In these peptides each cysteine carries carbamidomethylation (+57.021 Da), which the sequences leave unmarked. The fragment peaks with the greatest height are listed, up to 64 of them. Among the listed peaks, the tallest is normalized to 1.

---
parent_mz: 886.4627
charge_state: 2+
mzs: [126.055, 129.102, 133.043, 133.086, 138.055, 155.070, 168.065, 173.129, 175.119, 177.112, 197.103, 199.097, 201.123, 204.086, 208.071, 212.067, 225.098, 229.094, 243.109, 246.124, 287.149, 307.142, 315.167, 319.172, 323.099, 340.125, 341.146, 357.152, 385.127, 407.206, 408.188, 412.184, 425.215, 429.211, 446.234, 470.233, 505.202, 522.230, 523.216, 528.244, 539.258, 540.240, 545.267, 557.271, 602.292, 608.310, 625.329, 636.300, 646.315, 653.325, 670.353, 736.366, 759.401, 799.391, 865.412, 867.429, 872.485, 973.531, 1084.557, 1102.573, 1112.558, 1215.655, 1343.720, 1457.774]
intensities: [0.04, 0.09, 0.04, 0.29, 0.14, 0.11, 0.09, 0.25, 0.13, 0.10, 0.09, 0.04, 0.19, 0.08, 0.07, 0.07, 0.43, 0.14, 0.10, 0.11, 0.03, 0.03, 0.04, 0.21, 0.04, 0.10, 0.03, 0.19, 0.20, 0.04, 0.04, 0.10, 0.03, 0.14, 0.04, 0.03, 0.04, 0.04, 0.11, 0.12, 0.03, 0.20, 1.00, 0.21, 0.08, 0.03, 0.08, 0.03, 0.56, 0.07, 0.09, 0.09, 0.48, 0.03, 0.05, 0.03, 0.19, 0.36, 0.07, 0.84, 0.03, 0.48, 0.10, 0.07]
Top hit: SLNNQIETLLTPEGSR
ID confidence: 99%
Other candidates: none
Elemental formula: C74H126N22O28
Bonds covered: 12 of 15
Source protein: Collagen alpha-2(I) chain (COL1A2, P08123)
Protein's organism: Homo sapiens
Order taken from the database: S1-L2, P12-E13, G14-S15
Peak assignments: 545.267 -> y5+ | 1102.573 -> y10+ | 646.315 -> y6+ | 1215.655 -> y11+ | 759.401 -> y7+ | 973.531 -> y9+ | 173.129 -> a2+ | 557.271 -> b5+ | 319.172 -> y3+ | 540.240 -> b5-NH3+ | 357.152 -> internal-NNQ | 201.123 -> b2+ | 872.485 -> y8+ | 229.094 -> internal-NN | 429.211 -> b4+ | 175.119 -> y1+ | 528.244 -> y5-NH3+ | 1343.720 -> y12+ | 243.109 -> internal-NQ | 412.184 -> b4-NH3+ | 670.353 -> b6+ | 1084.557 -> y10-H2O+ | 653.325 -> b6-NH3+ | 1457.774 -> y13+ | 315.167 -> b3+ | 799.391 -> b7+ | 539.258 -> b5-H2O+ | 470.233 -> internal-LNNQ

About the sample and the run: The sample comes from Homo sapiens. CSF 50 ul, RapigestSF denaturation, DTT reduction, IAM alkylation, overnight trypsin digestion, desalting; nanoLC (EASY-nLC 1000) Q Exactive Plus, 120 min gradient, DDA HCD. Recorded for this sample: material: cerebrospinal fluid. Proteolysis was carried out with trypsin. Peaks come from MaxQuant's processed lists, in which most multiply charged fragments are given as 1+.